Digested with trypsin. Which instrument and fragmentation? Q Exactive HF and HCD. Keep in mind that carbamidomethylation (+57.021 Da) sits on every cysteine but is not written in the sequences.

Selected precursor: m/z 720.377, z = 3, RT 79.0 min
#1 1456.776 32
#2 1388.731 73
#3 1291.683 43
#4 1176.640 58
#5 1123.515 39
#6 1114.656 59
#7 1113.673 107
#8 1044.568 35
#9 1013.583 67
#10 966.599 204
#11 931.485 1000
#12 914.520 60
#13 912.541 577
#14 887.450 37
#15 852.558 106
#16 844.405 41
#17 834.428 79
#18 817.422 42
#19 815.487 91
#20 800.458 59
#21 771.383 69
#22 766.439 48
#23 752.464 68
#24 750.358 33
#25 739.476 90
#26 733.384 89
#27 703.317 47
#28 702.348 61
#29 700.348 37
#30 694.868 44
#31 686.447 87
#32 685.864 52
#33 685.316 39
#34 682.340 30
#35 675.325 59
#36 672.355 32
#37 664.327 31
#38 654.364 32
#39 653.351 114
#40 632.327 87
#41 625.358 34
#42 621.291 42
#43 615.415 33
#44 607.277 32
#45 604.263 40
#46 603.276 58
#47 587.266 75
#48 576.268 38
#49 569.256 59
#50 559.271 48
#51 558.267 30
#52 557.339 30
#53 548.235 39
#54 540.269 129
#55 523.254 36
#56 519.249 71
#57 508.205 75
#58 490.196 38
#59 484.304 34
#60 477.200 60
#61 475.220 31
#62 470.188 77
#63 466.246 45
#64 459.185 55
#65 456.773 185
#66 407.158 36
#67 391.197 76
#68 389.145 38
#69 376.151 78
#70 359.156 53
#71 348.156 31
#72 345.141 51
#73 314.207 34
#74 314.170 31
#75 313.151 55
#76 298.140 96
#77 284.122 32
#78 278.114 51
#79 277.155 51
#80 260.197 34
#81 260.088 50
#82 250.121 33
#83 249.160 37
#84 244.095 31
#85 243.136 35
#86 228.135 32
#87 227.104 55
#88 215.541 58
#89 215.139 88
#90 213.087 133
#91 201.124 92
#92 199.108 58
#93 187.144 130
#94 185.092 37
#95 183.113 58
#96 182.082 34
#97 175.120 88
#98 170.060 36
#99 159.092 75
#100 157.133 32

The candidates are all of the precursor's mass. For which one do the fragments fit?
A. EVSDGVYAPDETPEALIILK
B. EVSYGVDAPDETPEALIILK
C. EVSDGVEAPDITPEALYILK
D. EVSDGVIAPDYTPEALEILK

Choice D, EVSDGVIAPDYTPEALEILK. Per candidate, the matched b and y ions number 3 for A, 2 for B, 3 for C and 15 for D.

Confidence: confident
Ions assigned: 912.541 y8 | 456.773 y8^2 | 187.144 y3^2 | 540.269 internal PEALE | 653.351 internal PEALEI | 298.140 b3-H2O | 201.124 a2 | 815.487 y7 | 686.447 y6 | 376.151 internal PDY | 470.188 b5-H2O | 587.266 b6 | 1388.731 y12 | 771.383 b8 | 1013.583 y9 | 477.200 internal PDYT | 569.256 b6-H2O | 1176.640 y10 | 359.156 internal VSDG | 685.864 y12-H2O^2 | 260.088 internal SDG | 559.271 a6 | 694.868 y12^2 | 1291.683 y11 | 700.348 b7 | 260.197 y2 | 615.415 y5 | 284.122 internal APD | 672.355 a7 | 314.170 internal EAL | 682.340 b7-H2O